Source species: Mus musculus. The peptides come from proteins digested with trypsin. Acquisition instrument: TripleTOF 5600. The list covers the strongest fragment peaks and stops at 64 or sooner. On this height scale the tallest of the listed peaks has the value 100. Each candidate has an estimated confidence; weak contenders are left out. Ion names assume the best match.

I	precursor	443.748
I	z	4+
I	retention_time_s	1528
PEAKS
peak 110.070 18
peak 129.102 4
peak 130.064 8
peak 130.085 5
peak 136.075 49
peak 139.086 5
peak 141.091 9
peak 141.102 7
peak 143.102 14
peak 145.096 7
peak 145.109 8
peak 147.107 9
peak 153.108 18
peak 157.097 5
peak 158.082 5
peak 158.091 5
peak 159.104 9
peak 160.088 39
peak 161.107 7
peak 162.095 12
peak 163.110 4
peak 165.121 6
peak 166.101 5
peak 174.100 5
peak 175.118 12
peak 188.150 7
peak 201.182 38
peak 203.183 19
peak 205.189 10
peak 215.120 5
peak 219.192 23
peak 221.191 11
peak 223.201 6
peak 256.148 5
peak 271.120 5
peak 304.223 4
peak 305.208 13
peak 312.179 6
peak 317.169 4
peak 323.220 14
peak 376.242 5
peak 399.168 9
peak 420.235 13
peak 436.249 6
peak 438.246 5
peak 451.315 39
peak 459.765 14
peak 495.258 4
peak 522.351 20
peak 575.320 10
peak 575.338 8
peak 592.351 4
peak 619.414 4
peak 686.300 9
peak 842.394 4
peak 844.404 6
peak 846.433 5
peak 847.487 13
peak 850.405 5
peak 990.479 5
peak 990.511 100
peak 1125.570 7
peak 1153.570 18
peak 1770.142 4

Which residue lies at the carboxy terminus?
K (lysine).

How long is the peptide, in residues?
It contains 9 residues.

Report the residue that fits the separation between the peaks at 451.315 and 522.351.
Gap: 71.036 | Match: alanine (A) | Residue mass: 71.037

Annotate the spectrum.
451.315 is y1 | 522.351 is y2 | 619.414 is y3 | 436.249 is b1 | 592.351 is b2 | 438.246 is b4²⁺ | 990.511 is b5 | 1153.570 is b6 | 575.320 is b2-NH3 | 1125.570 is a6 | 136.075 is Imm-Y | 305.208 is intact tag

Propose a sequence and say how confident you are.
  [+304.2054]-MRPWDYPAK[+304.2054], probability 0.99

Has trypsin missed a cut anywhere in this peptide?
Count: 0.